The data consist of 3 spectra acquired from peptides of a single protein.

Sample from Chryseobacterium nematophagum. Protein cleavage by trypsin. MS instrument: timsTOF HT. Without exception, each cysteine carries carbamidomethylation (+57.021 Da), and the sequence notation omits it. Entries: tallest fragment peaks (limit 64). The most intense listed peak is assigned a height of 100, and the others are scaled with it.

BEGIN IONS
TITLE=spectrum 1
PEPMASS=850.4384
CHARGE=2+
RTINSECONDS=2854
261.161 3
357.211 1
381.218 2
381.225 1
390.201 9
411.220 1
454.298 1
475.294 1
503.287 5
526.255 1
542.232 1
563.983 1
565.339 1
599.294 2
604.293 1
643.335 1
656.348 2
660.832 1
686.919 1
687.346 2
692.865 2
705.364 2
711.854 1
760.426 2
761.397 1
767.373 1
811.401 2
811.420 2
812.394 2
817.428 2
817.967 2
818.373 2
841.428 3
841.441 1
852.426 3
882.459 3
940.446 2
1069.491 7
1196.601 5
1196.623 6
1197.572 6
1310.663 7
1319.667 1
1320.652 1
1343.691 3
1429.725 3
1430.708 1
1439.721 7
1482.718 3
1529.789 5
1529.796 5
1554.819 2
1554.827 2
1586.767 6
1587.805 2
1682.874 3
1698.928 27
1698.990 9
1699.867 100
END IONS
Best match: LFEIKEEMDALYAK
Reliability: 99%
Lower-ranked matches: none
Annotated peaks:
m/z 261.161: b2
m/z 381.218: y3
m/z 390.201: b3
m/z 475.294: a4
m/z 503.287: b4
m/z 565.339: y5
m/z 599.294: y10 2+
m/z 711.854: y12-NH3 2+
m/z 760.426: b6
m/z 811.401: y7
m/z 841.428: precursor-H2O 2+
m/z 940.446: y8
m/z 1069.491: y9
m/z 1197.572: y10
m/z 1310.663: y11
m/z 1319.667: b11
m/z 1439.721: y12
m/z 1482.718: b12
m/z 1586.767: y13
m/z 1699.867: precursor

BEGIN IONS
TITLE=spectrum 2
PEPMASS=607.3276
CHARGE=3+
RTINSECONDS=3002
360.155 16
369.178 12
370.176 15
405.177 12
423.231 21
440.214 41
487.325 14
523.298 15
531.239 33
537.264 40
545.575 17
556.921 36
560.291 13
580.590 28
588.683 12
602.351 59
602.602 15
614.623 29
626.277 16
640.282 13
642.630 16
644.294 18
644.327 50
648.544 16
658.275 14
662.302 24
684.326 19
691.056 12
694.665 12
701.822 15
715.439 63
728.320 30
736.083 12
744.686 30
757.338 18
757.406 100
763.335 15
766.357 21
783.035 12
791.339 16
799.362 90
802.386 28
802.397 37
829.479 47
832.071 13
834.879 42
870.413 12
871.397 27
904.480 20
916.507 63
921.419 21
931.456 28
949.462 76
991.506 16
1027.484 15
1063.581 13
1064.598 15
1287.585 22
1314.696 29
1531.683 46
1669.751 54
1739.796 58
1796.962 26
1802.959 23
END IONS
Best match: TKDGELLFSNIDLNLK
Reliability: 99%
Lower-ranked matches: none
Annotated peaks:
m/z 487.325: y4
m/z 531.239: b5
m/z 602.351: y5
m/z 644.327: b6
m/z 715.439: y6
m/z 757.406: b7
m/z 829.479: y7
m/z 904.480: b8
m/z 916.507: y8
m/z 991.506: b9
m/z 1063.581: y9

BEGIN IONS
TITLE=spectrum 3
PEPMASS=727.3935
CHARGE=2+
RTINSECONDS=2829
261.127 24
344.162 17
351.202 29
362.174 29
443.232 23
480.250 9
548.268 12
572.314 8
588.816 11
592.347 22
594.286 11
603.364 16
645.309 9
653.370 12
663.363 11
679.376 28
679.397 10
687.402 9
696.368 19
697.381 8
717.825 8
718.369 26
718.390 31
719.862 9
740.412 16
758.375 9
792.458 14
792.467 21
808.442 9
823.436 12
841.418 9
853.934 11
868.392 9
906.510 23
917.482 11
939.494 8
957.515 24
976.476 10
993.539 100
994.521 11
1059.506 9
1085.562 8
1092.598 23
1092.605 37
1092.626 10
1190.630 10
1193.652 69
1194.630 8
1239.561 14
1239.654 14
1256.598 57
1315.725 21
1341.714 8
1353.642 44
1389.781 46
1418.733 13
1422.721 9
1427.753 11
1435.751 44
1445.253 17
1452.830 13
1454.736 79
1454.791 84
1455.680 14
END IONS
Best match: M(+15.99)LTVSNLSLQFGK
Reliability: 99%
Lower-ranked matches: none
Annotated peaks:
m/z 261.127: b2
m/z 344.162: b3-H2O
m/z 351.202: y3
m/z 362.174: b3
m/z 443.232: b4-H2O
m/z 548.268: b5
m/z 588.816: y11-NH3 2+
m/z 592.347: y5
m/z 679.376: y6
m/z 718.390: precursor-H2O 2+
m/z 758.375: b7-NH3
m/z 792.458: y7
m/z 906.510: y8
m/z 957.515: b9-H2O
m/z 993.539: y9
m/z 1085.562: b10-H2O
m/z 1092.605: y10
m/z 1193.652: y11

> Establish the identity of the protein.
Probable ATP-binding protein YbiT (D1631_01175, A0A3M7LGC0).

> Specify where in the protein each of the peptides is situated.
MLTVSNLSLQFGK (1-13), LFEIKEEMDALYAK (92-105), TKDGELLFSNIDLNLK (328-343).

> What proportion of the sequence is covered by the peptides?
8%, that is 43 of 540 residues.